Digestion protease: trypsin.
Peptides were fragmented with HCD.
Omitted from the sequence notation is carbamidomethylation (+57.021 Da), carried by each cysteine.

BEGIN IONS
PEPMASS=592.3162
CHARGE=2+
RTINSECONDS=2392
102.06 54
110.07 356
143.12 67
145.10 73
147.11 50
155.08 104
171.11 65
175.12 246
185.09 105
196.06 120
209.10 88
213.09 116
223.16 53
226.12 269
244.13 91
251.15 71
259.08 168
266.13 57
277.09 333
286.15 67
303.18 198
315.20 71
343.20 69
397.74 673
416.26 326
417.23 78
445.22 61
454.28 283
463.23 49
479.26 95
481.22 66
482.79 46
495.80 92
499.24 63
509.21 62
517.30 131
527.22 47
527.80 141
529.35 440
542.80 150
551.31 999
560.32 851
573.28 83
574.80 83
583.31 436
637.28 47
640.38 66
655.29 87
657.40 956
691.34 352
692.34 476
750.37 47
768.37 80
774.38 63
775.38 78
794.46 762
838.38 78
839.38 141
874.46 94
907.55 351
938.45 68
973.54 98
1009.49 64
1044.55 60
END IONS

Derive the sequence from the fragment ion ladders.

With m/z 592.3162 and charge 2+, the precursor has a neutral mass of 1182.618 Da.

Stepping through the y ions from the C-terminus, beginning from water plus a proton (19.018):
y1 175.12: +156.10 = R
y2 303.18: +128.06 = Q
y3 416.26: +113.08 = L/I
y4 529.35: +113.09 = L/I
y5 657.40: +128.05 = Q
y6 794.46: +137.06 = H
y7 907.55: +113.09 = L/I
What remains between the final y ion and the whole peptide (MH+)? 276.08 = possibly E + M(+15.99)

The b series goes from the N-terminus, and its starting value is a proton (1.007):
b2 277.09: +276.08 = possibly E + M(+15.99)
b4 527.22: +250.13 = possibly H + L/I
b5 655.29: +128.07 = Q
b6 768.37: +113.08 = L/I
From the last b ion to the whole peptide (MH+ - H2O): 397.24 = an unresolved gap

Sequence with mass gaps: [gap 276.08]LHQLLQR. L stands for leucine or isoleucine, which have the same mass.

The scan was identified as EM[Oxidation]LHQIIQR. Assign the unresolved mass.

EM[Oxidation] weighs 276.078, for the gap of 276.08.
Its calculated mass is 1182.618 Da, and the precursor gives 1182.618.

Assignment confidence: 99%
Ion assignments: 175.12 is y1, 303.18 is y2, 416.26 is y3, 529.35 is y4, 657.40 is y5, 794.46 is y6, 397.74 is y6++, 907.55 is y7, 454.28 is y7++, 527.80 is y8++, 277.09 is b2, 527.22 is b4, 655.29 is b5, 768.37 is b6, 286.15 is y2-NH3, 640.38 is y5-NH3, 495.80 is y8-CH4SO++, 213.09 is b2-CH4SO, 259.08 is b2-H2O, 463.23 is b4-CH4SO, 509.21 is b4-H2O, 637.28 is b5-H2O, 750.37 is b6-H2O, 102.06 is a1, 499.24 is a4, 560.32 is prec-CH4SO++, 583.31 is prec-H2O++, 223.16 is LH-CO internal, 251.15 is LH internal, 266.13 is HQ internal, 110.07 is immonium H